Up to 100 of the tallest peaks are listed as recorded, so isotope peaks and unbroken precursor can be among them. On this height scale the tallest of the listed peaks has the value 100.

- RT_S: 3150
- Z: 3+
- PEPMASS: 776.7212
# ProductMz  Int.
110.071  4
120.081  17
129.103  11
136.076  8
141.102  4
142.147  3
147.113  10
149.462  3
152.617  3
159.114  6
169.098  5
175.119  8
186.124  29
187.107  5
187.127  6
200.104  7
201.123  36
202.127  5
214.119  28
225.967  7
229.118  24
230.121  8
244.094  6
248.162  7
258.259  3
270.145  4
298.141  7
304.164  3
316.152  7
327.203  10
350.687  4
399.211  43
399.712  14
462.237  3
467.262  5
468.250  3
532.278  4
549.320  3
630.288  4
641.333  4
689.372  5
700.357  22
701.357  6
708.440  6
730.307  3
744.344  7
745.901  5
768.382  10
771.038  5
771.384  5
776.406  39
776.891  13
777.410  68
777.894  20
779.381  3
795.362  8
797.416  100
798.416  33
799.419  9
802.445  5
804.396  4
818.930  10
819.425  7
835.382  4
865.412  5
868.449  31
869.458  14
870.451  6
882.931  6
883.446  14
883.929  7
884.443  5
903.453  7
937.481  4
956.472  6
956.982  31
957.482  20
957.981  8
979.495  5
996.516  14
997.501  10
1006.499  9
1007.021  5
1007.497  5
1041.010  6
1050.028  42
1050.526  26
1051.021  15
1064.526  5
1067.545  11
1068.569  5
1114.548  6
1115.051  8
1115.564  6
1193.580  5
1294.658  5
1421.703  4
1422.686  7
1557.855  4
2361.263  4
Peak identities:
120.081: Imm-F
141.102: internal AP-CO
169.098: internal AP
175.119: y1
186.124: a2
187.127: a2 iso1
200.104: internal QA
201.123: internal IS
202.127: internal IS iso1
214.119: b2
229.118: internal VE
230.121: internal VE iso1
244.094: internal DQ
304.164: y2
327.203: b3
350.687: y6^2
399.211: y7^2
399.712: y7^2 iso1
467.262: b5-H2O
468.250: b5-NH3
532.278: y4
689.372: b7
700.357: y6
701.357: y6 iso1
771.038: parent-NH3^3
797.416: y7
798.416: y7 iso1
799.419: y7 iso2
802.445: b8
868.449: y8
869.458: y8 iso1
979.495: y9-NH3
996.516: y9
1067.545: y10
Candidates: {"NVISAFGLSEDQAQAPPAVEER": "99%"}
PTMs: none; Elemental formula: C100H158N28O36; Theoretical neutral mass: 2327.1394 Da; Share of listed intensity explained: 46%; Bond coverage: 12 of 21; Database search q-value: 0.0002; Precursor neutral mass: 2327.142 Da; Stretches of unproven order: N1-V2, S4-G7, S9-Q12, P17-A18, V19-E20

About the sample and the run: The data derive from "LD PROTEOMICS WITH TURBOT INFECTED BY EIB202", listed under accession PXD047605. Taxon: Scophthalmus maximus. Sample conditions: material: liver lipid droplets; time: 48 hours post-injection; treatment: PBS injection (control). The digestion used trypsin. MS2 spectra: HCD, acquired on Q Exactive HF.